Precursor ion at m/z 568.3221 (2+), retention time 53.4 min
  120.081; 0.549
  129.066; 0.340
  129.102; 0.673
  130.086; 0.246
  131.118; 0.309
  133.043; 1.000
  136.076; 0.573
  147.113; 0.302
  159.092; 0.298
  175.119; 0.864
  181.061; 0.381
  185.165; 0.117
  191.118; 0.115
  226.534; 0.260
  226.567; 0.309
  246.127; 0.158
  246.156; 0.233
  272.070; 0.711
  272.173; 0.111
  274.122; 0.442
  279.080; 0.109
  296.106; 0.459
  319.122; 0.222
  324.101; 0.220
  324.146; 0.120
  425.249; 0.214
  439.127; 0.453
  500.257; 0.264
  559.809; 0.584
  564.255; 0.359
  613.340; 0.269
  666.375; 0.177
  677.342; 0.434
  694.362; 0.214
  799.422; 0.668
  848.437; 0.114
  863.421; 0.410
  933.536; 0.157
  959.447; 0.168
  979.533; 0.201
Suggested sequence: RYGGFIPGIR
Probability: 90%
Modifications: none
Calculated monoisotopic mass: 1134.6298 Da
Explained intensity: 31%
Cleavages seen: 4 of 9
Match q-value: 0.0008
From protein: Protein translocase subunit SecY (secY, A0ABX5QRV1)
Location: 334-343
Protein's organism: Fervidobacterium changbaicum
Neutral mass: 1134.630 Da
Stretches of unproven order: Y2-I6, P7-G8
Explained peaks:
  120.081; 0.549 (imm. F)
  129.066; 0.340 (unassigned)
  129.102; 0.673 (unassigned)
  130.086; 0.246 (unassigned)
  131.118; 0.309 (unassigned)
  133.043; 1.000 (unassigned)
  136.076; 0.573 (imm. Y)
  147.113; 0.302 (unassigned)
  159.092; 0.298 (unassigned)
  175.119; 0.864 (y1)
  181.061; 0.381 (unassigned)
  185.165; 0.117 (unassigned)
  191.118; 0.115 (unassigned)
  226.534; 0.260 (unassigned)
  226.567; 0.309 (unassigned)
  246.127; 0.158 (unassigned)
  246.156; 0.233 (unassigned)
  272.070; 0.711 (unassigned)
  272.173; 0.111 (unassigned)
  274.122; 0.442 (unassigned)
  279.080; 0.109 (unassigned)
  296.106; 0.459 (unassigned)
  319.122; 0.222 (unassigned)
  324.101; 0.220 (unassigned)
  324.146; 0.120 (unassigned)
  425.249; 0.214 (y4-NH3)
  439.127; 0.453 (unassigned)
  500.257; 0.264 (unassigned)
  559.809; 0.584 (prec-NH3++)
  564.255; 0.359 (b5-NH3)
  613.340; 0.269 (unassigned)
  666.375; 0.177 (a6)
  677.342; 0.434 (b6-NH3)
  694.362; 0.214 (b6)
  799.422; 0.668 (unassigned)
  848.437; 0.114 (b8)
  863.421; 0.410 (unassigned)
  933.536; 0.157 (unassigned)
  959.447; 0.168 (unassigned)
  979.533; 0.201 (y9)

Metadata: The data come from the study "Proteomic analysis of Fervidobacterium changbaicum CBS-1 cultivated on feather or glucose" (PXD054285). Sample organism: Fervidobacterium changbaicum. Recorded for this sample: strain: CBS-1; genome: CP026721. Cleavage enzyme: trypsin. For these measurements the instrument was Orbitrap Exploris 480.